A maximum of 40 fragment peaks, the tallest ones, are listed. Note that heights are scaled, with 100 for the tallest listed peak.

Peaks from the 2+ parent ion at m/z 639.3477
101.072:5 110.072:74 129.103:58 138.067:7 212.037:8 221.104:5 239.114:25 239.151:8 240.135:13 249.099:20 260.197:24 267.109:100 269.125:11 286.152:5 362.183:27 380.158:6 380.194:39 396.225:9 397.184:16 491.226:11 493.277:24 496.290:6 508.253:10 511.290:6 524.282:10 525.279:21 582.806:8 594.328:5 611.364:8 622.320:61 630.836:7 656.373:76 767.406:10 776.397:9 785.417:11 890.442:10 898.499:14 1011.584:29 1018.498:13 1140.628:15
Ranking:
1. HEIIEPGNQKL [confident, 99%]
Calculated mass: 1276.6776 Da; Precursor error: +2.6 ppm; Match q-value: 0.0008; Source protein: Centrosome-associated protein ALMS1 (ALMS1, Q8TCU4); Protein positions: 3227-3237; Protein's organism: Homo sapiens; Precursor neutral mass: 1276.681 Da; Order not shown by the fragments: P6-G7, K10-L11
Peaks accounted for:
* 260.197 = y2+
* 656.373 = y6+
* 785.417 = y7+
* 898.499 = y8+
* 1011.584 = y9+
* 1140.628 = y10+
* 267.109 = b2+
* 380.194 = b3+
* 493.277 = b4+
* 622.320 = b5+
* 776.397 = b7+
* 890.442 = b8+
* 1018.498 = b9+
* 767.406 = y7-H2O+
* 249.099 = b2-H2O+
* 362.183 = b3-H2O+
* 239.114 = a2+
* 594.328 = a5+
* 630.836 = p-NH3++
* 269.125 = internal-PGN
* 397.184 = internal-PGNQ
* 525.279 = internal-PGNQK
* 101.072 = immonium Q
* 110.072 = immonium H

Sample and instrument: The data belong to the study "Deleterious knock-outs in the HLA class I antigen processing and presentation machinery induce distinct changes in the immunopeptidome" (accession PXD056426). Sample species: Homo sapiens. Experimental condition: strain: HAP1; material: cultured cells; extract: HLA class I immunopeptides (W6/32 immunoprecipitation). No digest: the peptides were measured without adding a protease. The measurements used Q Exactive HF as the mass spectrometer and HCD for fragmentation.